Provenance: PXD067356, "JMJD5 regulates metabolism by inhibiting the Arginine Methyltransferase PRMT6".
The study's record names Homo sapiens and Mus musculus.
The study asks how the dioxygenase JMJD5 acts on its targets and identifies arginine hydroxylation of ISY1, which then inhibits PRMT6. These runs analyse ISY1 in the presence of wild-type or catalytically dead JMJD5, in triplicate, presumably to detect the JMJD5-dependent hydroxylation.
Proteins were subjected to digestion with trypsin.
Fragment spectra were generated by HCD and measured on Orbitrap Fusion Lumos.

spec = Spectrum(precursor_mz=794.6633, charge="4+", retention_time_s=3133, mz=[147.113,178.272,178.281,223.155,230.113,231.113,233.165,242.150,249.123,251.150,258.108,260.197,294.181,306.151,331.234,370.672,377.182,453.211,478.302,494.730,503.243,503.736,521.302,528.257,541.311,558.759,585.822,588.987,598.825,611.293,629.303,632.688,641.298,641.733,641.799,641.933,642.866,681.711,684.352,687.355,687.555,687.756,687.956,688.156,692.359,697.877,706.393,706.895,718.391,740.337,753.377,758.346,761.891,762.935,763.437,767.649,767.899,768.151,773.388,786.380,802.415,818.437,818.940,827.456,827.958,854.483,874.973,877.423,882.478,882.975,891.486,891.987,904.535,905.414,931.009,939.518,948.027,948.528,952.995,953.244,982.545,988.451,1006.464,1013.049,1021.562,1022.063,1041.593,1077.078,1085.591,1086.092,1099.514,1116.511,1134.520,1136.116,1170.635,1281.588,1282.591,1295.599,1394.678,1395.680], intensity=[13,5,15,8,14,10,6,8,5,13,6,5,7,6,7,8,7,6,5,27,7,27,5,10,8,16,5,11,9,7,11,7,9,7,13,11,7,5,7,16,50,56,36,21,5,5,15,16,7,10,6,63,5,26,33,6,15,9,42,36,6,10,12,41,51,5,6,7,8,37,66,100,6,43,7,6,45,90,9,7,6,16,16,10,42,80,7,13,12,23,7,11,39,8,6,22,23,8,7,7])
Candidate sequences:
* HLNYTEFTQFLQELQLEHARQAFALK: 99%
Modified residues: none | Intensity explained: 72% | Backbone bonds with an ion: 19 of 25 | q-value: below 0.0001 | From protein: Electrogenic aspartate/glutamate antiporter SLC25A12, mitochondrial (SLC25A12, O75746) | Observed mass: 3174.624 Da | Order not shown by the fragments: H1-L2, N3-Y4, Q15-L16, A19-A22
Matched peaks: 147.113: y(1) | 223.155: a(2) | 230.113: int. TQ | 231.113: int. FT-H2O | 242.150: int. LQ | 249.123: int. FT | 251.150: b(2) | 258.108: int. QE | 260.197: y(2) | 306.151: b(5)-H2O^2 | 331.234: y(3) | 370.672: b(6)-H2O^2 | 377.182: int. FTQ | 453.211: b(7)^2 | 478.302: y(4) | 494.730: b(8)-H2O^2 | 503.736: b(8)^2 | 521.302: y(9)^2 | 528.257: b(4) | 558.759: b(9)-H2O^2 | 585.822: y(10)^2 | 611.293: b(5)-H2O | 629.303: b(5) | 641.298: b(10)^2 | 641.799: b(10)^2 isotope | 697.877: y(12)-NH3^2 | 706.393: y(12)^2 | 706.895: y(12)^2 isotope | 740.337: b(6)-H2O | 758.346: b(6) | 762.935: y(13)^2 | 763.437: y(13)^2 isotope | 818.940: y(14)-NH3^2 | 827.456: y(14)^2 | 827.958: y(14)^2 isotope | 877.423: a(7) | 882.478: y(15)-H2O^2 | 882.975: y(15)-NH3^2 | 891.486: y(15)^2 | 891.987: y(15)^2 isotope | 904.535: y(8) | 905.414: b(7) | 939.518: y(16)-NH3^2 | 948.027: y(16)^2 | 948.528: y(16)^2 isotope | 988.451: b(8)-H2O | 1006.464: b(8) | 1013.049: y(17)-NH3^2 | 1021.562: y(17)^2 | 1022.063: y(17)^2 isotope | 1041.593: y(9) | 1077.078: y(18)-NH3^2 | 1085.591: y(18)^2 | 1086.092: y(18)^2 isotope | 1116.511: b(9)-H2O | 1134.520: b(9) | 1136.116: y(19)^2 | 1170.635: y(10) | 1281.588: b(10) | 1282.591: b(10) isotope | 1394.678: b(11) | 1395.680: b(11) isotope